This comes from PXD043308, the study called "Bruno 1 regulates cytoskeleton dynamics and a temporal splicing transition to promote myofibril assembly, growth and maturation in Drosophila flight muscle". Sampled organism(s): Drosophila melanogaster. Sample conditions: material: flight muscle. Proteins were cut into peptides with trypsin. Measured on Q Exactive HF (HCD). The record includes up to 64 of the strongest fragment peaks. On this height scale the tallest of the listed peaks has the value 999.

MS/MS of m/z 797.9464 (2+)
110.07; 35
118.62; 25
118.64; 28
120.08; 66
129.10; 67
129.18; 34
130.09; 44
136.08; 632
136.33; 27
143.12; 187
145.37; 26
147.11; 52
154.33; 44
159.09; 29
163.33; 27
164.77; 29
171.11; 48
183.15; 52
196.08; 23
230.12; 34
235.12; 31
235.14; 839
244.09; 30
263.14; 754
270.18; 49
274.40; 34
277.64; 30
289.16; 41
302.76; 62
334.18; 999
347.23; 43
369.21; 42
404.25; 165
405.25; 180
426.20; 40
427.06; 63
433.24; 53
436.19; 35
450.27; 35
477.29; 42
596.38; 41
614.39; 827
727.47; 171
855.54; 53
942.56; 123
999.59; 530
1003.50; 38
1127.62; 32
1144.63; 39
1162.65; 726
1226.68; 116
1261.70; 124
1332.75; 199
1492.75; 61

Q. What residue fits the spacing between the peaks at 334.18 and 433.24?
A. The residue matching the gap of 99.06 is valine (V), residue mass 99.07.

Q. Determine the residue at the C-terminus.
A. Lysine, symbol K.

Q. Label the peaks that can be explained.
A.
y1	147.11
y3	347.23
y4	404.25
y6	614.39
y7	727.47
y8	855.54
y9	942.56
y10	999.59
y11	1162.65
y12	1261.70
y13	1332.75
b2	263.14
b3	334.18
b4	433.24
y1-H2O	129.10
y1-NH3	130.09
y6-H2O	596.38
y11-H2O	1144.63
a2	235.14
a4	405.25
VA-CO internal	143.12
VA internal	171.11
VAV internal	270.18
PIGT internal	369.21
YGSQ internal	436.19
imm. Y	136.08

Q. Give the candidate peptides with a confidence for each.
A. YVAVYGSQLPIGTVK
How sure: firm
Alternative assignments: n/a

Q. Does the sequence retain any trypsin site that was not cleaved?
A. Zero.

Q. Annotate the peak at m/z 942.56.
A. For m/z 942.56, the assignment is y9: the last 9 residues (SQLPIGTVK), charge 1+.

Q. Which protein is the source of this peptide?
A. IP20606p (CG33228-RA, B3DNG1), residues 151 to 165 (other genes whose proteins hold it: 1).

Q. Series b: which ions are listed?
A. b2, b3 and b4.